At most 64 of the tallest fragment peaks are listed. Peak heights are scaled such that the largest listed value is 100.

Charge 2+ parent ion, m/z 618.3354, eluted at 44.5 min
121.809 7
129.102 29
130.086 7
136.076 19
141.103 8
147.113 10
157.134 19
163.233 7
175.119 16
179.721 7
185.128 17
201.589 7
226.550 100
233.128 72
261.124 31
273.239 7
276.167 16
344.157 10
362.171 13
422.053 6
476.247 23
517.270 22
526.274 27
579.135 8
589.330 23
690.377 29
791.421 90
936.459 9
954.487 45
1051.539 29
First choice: IAPYTTLAETR (prob. 0.99)
Modified residues: none
Calculated mass: 1234.6558 Da
Precursor error: +0.4 ppm
Intensity explained: 70%
Fragment assignments:
m/z 136.076: Imm-Y
m/z 157.134: a2
m/z 175.119: y1
m/z 185.128: b2
m/z 233.128: internal PY-CO
m/z 261.124: internal PY
m/z 276.167: y2
m/z 344.157: internal PYT-H2O
m/z 362.171: internal PYT
m/z 476.247: y4
m/z 517.270: y9-H2O^2
m/z 526.274: y9^2
m/z 589.330: y5
m/z 690.377: y6
m/z 791.421: y7
m/z 954.487: y8
m/z 1051.539: y9

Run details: The sample was obtained from Fomitopsis pinicola. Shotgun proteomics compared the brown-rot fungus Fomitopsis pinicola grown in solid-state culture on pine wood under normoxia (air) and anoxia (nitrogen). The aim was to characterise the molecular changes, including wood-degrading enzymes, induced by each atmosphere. The sample was digested using trypsin. Tandem mass spectra were obtained on Orbitrap Exploris 480.